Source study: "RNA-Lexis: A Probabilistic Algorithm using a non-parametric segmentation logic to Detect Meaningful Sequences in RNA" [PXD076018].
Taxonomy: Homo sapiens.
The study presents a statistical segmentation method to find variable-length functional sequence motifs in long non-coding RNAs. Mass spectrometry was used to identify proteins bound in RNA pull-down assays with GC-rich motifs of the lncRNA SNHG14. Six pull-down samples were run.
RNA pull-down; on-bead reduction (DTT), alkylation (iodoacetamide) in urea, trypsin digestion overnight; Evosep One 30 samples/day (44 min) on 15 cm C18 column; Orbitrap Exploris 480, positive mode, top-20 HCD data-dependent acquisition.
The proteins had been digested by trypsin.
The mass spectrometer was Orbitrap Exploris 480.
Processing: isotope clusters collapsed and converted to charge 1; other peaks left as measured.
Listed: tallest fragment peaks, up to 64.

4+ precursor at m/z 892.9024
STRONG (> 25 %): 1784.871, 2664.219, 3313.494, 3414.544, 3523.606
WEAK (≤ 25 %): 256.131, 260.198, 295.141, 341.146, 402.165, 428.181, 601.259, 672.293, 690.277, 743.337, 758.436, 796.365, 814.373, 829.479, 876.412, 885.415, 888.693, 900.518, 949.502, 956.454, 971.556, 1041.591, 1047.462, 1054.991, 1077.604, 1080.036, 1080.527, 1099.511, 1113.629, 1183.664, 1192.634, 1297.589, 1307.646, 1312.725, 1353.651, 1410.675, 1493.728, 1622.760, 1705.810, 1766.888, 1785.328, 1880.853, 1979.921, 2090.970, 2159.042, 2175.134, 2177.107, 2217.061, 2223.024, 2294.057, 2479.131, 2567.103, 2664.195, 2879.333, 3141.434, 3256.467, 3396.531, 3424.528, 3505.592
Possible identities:
#1 [Carbamidomethyl]-PTGDFDSKPSWADQVEEEGEDDKC[Carbamidomethyl]VTSELLK - more likely than not
Measured neutral mass: 3567.580 Da
Fragment assignments: 256.131 -> b2; 260.198 -> y2; 295.141 -> b3-H2O; 428.181 -> b4; 690.277 -> b6; 876.412 -> y15^2+; 949.502 -> y8; 1077.604 -> y9; 1192.634 -> y10; 1307.646 -> y11; 1493.728 -> y13; 1622.760 -> y14; 1880.853 -> y16; 1979.921 -> y17; 2090.970 -> y18-NH3; 2223.024 -> y19; 2294.057 -> y20; 2664.195 -> y23; 2879.333 -> y25; 3141.434 -> y27; 3256.467 -> y28; 3313.494 -> y29; 3396.531 -> y30-H2O; 3414.544 -> y30